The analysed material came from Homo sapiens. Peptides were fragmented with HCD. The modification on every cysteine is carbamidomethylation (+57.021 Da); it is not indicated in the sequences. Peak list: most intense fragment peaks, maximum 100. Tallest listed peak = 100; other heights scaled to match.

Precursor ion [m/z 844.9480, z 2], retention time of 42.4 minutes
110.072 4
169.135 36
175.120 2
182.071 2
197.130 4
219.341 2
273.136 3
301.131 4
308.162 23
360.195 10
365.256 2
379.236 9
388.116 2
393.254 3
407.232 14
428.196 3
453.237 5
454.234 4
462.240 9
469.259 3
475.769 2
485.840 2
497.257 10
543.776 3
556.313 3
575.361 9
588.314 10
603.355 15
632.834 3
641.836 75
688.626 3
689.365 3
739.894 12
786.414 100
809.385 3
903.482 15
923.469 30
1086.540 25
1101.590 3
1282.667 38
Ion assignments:
m/z 175.120: y1 +R
m/z 588.314: y5
m/z 689.365: y6 +T
m/z 786.414: y7 +P
m/z 923.469: y8 +H
m/z 462.240: y8^2
m/z 1086.540: y9 +Y
m/z 543.776: y9^2
m/z 1282.667: y11 +PV
m/z 641.836: y11^2
m/z 739.894: y13^2 +PV
m/z 308.162: b3 +(-17.03)-QVP
m/z 407.232: b4 +V
m/z 603.355: b6 +PV
m/z 903.482: b8 +YH
m/z 1101.590: b10 +PT
m/z 453.237: y8-H2O^2
m/z 632.834: y11-H2O^2
m/z 379.236: a4
m/z 575.361: a6
m/z 169.135: int. VP-CO
m/z 197.130: int. VP
m/z 273.136: int. YH-CO
m/z 301.131: int. YH
m/z 360.195: int. PVY
m/z 393.254: int. VPVP
m/z 497.257: int. PVYH
m/z 556.313: int. PVPVY
m/z 110.072: immonium H
First choice: (-17.03)-QVPVPVYHPTPSQTR
Probability correct: 99%
Formula: C77H117N21O22; Calculated monoisotopic mass: 1687.8682 Da; Matched intensity: 94%; Cleavages seen: 9 of 14; Species: Homo sapiens; Observed mass: 1687.881 Da